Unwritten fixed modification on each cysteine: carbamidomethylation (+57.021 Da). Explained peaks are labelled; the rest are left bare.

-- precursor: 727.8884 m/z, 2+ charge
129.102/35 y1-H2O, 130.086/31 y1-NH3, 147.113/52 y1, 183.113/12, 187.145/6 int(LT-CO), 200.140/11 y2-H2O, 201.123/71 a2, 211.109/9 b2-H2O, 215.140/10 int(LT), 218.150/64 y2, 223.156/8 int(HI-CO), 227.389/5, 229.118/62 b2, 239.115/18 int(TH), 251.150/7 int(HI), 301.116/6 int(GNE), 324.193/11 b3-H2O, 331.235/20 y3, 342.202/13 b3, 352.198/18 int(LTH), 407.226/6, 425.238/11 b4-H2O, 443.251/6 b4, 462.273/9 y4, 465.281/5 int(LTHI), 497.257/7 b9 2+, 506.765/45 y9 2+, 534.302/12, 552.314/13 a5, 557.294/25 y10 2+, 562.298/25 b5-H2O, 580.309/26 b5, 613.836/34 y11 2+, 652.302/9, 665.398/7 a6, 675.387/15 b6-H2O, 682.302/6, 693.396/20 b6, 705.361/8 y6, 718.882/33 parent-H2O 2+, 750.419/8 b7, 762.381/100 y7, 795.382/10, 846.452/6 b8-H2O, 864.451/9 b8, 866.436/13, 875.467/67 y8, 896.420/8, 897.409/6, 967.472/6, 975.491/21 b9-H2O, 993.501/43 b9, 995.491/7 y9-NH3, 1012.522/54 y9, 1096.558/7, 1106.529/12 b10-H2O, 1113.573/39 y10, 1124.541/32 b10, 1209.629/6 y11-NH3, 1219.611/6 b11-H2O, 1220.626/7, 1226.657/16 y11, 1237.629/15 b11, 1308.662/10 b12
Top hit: EVLTHIGNEMLAK (almost certain, 99%)
Theoretical neutral mass: 1453.7599 Da | Error: +1.6 ppm | Bond coverage: 11 of 12 | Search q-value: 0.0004 | From protein: PTS system galactitol-specific EIIA component (gatA, P69814) | Species: Escherichia coli | Peptide ends: one end was not made by the enzyme

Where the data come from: Species listed for the study: Escherichia coli and Saccharomyces cerevisiae. Conditions of this sample: material: recombinant Trx-Pol32 RBM (aa 248-264) fusion protein expressed in E. coli; treatment: in vitro kinase reaction with TAP-tagged Cdc5. The enzyme used for digestion was trypsin. Acquired on Orbitrap Exploris 480 with HCD.